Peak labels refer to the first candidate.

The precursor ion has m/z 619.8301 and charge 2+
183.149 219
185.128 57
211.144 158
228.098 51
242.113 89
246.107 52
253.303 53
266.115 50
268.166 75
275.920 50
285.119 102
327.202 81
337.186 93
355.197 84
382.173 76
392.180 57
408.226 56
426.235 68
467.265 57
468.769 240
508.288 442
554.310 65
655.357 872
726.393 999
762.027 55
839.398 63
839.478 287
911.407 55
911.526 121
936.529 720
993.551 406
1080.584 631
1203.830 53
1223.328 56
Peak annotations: 183.15: int PL-CO, 185.13: int LA, 211.14: int PL, 228.10: b3-H2O, 242.11: int SGP, 246.11: b3, 268.17: int GPL, 285.12: b4-H2O, 355.20: int SGPL, 382.17: b5-H2O, 468.77: y8++, 508.29: y4, 655.36: y5, 726.39: y6, 839.48: y7, 936.53: y8, 993.55: y9, 1080.58: y10
Top hit: SASGPLAFGLYR
Certainty: high, 99%
Molecular formula: C57H87N15O16
Theoretical neutral mass: 1237.6455 Da
Matched intensity: 84%
Cleavages seen: 7 of 11
Source protein: DUF3298 domain-containing protein (CT1080, Q8KDH0)
Residues: 25-36
Organism: Chlorobaculum tepidum

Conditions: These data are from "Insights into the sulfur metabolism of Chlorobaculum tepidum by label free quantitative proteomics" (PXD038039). organism=Chlorobaculum tepidum TLS. Conditions of this sample: material: extracellular sulfur globules; time: 20 hours post incubation. Peptides were generated by digestion with trypsin. Frag. method: HCD.